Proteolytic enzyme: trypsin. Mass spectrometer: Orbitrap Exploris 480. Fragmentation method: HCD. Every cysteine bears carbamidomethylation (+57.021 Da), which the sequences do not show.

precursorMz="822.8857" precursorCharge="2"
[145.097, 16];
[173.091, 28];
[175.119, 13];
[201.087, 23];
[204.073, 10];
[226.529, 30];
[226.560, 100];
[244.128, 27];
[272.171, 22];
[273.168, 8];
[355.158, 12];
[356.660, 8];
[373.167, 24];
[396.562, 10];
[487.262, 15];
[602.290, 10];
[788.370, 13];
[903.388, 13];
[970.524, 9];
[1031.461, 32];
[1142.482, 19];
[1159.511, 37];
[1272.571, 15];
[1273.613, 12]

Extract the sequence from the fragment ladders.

Precursor record: m/z 822.8857 | charge 2+ | neutral mass 1643.757 Da.

Stepping through the y ions from the C-terminus, beginning from water plus a proton (19.018):
y1 175.119: +156.101 = R
y2 272.171: +97.052 = P
y4 487.262: +215.091 = maybe N + T, or Q + S; order not shown
y5 602.290: +115.028 = D
y6 788.370: +186.080 = W
y7 903.388: +115.018 = D
y8 1031.461: +128.073 = Q
y9 1159.511: +128.050 = Q
From the last y ion up to MH+: 485.25 = a stretch of undetermined residues

The b series goes from the N-terminus, and its starting value is a proton (1.007):
b2 173.091: +172.084 = maybe A + T; order not shown
b3 244.128: +71.037 = A
b4 373.167: +129.039 = E

Between the cleavages of b 373.167 and y 1159.511, by the precursor mass: 113.09 = L/I

Reading, N- to C-terminus: [gap 172.084]AELQQDWD[gap 215.091]PR (unresolved stretches are given as masses). L stands for leucine or isoleucine, which have the same mass.

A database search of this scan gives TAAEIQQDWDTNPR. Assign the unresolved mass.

172.084: TA, 172.085 by calculation
215.091: TN, 215.091 by calculation
Peptide mass: 1643.754 Da (calculated).

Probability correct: 0.99
Assignments: 175.12: y1; 272.17: y2; 487.26: y4; 602.29: y5; 788.37: y6; 903.39: y7; 1031.46: y8; 1159.51: y9; 173.09: b2; 244.13: b3; 373.17: b4; 1142.48: y9-17; 355.16: b4-18; 145.10: a2; 201.09: internal AE